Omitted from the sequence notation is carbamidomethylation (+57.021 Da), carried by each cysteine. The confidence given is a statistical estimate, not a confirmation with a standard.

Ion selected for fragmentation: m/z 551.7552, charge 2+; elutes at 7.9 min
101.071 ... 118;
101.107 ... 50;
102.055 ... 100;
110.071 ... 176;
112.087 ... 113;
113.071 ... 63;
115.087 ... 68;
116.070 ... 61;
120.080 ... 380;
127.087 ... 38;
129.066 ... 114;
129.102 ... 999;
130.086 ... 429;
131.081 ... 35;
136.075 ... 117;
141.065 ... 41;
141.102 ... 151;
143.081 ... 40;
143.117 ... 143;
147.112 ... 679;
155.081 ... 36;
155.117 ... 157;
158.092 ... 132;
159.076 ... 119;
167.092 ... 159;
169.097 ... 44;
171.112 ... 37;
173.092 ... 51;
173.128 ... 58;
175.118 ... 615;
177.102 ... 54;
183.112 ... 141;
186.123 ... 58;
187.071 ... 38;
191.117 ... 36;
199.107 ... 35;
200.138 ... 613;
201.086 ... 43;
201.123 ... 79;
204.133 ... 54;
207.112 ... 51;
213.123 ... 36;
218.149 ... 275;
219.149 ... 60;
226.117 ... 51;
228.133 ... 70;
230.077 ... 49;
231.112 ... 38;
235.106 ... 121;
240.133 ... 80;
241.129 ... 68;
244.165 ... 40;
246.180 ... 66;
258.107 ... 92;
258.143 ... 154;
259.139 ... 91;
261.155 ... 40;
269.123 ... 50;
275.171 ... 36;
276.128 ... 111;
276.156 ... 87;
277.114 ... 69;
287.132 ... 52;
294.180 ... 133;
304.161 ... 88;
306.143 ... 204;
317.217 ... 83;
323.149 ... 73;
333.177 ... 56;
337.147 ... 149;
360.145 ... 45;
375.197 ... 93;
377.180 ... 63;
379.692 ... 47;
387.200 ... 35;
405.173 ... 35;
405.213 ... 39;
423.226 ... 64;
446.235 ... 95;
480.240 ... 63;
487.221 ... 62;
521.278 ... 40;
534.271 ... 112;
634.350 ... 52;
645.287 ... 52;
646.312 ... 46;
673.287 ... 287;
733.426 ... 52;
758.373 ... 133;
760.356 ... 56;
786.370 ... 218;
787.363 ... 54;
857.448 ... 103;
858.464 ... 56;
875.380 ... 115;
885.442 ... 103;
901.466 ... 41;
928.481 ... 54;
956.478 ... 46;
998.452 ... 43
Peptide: NIDNAQ(+0.98)AGGNK, probability 0.80; else NIDN(+0.98)AQAGGNK, probability 0.05
The doubt is over which residue is modified.
Measured neutral mass: 1101.496 Da
Peak labels (top candidate): 101.107 immonium K | 129.102 y1-H2O | 130.086 y1-NH3 | 147.112 y1 | 200.138 a2 | 228.133 b2 | 261.155 y2 | 375.197 y4 | 446.235 y5 | 646.312 y7 | 760.356 y8 | 875.380 y9

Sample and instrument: Proteins were digested with trypsin. The instrument in this experiment was Q Exactive HF; ions were fragmented by HCD.